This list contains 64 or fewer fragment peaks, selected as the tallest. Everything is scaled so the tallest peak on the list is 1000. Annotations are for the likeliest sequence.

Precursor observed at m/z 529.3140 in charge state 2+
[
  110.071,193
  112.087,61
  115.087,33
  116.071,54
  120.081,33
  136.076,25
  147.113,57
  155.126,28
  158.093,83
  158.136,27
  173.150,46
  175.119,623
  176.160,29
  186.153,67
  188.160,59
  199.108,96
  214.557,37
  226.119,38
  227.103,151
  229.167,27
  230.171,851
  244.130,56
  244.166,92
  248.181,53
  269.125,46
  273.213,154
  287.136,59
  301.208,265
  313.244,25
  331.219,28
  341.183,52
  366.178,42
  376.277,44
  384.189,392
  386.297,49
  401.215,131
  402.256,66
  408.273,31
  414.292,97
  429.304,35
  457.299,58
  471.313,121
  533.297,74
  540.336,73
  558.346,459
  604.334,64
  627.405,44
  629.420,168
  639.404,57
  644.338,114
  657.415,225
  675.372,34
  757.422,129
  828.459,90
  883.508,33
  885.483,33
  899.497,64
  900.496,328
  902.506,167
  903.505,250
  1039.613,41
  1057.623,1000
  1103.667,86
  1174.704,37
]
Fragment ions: 175.119: y1, 401.215: y3, 644.338: y6, 757.422: y7, 301.208: b1, 414.292: b2, 471.313: b3, 558.346: b4, 657.415: b5, 883.508: b7, 158.093: y1-NH3, 287.136: y2-NH3, 384.189: y3-NH3, 540.336: b4-H2O, 639.404: b5-H2O, 273.213: a1, 386.297: a2, 629.420: a5, 1057.623: parent, 226.119: int(GSV-H2O), 244.130: int(GSV), 341.183: int(GSVP), 112.087: Imm-R-NH3, 230.171: intact tag
Likeliest peptide: (tmt)-AIGSVPER
Probability: 99%
Next best: none
Calculated mass: 1056.6130 Da
Share of listed intensity explained: 65%
Bonds covered: 6 of 7
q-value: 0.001
Protein's organism: Homo sapiens
Measured neutral mass: 1056.613 Da
Residues whose order the peaks leave open: P6-E7

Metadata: Taxonomy: Homo sapiens. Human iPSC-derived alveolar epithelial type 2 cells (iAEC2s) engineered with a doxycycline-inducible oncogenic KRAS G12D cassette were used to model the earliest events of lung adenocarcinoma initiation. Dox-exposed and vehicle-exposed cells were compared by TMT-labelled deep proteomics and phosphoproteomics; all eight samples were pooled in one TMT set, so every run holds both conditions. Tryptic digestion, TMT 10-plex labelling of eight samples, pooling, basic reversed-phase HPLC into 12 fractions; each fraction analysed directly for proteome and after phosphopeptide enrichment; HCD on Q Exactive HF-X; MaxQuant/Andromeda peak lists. Sample details: strain: iPSC line with NKX2-1 GFP and SFTPC tdTomato reporters; material: iPSC-derived alveolar epithelial type 2 cells; genotype: doxycycline-inducible KRAS G12D in AAVS1; extract: whole proteome; tmt mix: doxycycline vs vehicle. Enzyme used for proteolysis: trypsin. Note that the instrument was Q Exactive HF-X. Note that fragments of known charge are reported as if singly charged.